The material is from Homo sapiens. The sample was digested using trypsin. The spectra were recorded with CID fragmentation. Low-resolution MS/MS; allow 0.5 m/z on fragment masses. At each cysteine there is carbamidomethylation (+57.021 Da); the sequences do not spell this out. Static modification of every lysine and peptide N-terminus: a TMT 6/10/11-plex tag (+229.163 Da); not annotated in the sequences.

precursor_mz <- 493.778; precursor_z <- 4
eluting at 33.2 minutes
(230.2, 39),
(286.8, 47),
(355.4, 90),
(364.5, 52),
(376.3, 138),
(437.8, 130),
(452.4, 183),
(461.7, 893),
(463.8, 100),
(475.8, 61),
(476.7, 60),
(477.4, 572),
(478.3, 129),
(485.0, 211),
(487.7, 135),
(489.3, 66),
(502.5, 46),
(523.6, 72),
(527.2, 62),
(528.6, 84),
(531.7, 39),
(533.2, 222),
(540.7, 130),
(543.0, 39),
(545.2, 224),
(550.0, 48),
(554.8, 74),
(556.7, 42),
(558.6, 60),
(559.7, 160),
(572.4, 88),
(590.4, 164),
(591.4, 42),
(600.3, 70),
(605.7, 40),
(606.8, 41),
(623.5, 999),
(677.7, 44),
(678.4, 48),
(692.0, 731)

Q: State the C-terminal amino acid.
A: K = lysine.

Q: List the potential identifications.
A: FRPEDELEHLTK [very strong]

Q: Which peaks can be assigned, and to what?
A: 376.3 y1+, 437.8 b5++, 461.7 b9+++, 477.4 y2+, 478.3 y2+ M+1, 533.2 b2+ or b11+++, 572.4 y3-H2O+, 590.4 y3+, 591.4 y3+ M+1, 623.5 b8++, 692.0 b9++

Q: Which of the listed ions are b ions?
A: b5, b8 and b9.

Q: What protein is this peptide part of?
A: Lipoma-preferred partner (LPP, Q93052), residues 387 to 398.

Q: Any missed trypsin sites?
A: No.

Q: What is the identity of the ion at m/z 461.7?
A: The peak at m/z 461.7 is the ion b9+++, which here means the first 9 residues (FRPEDELEH), charge 3+.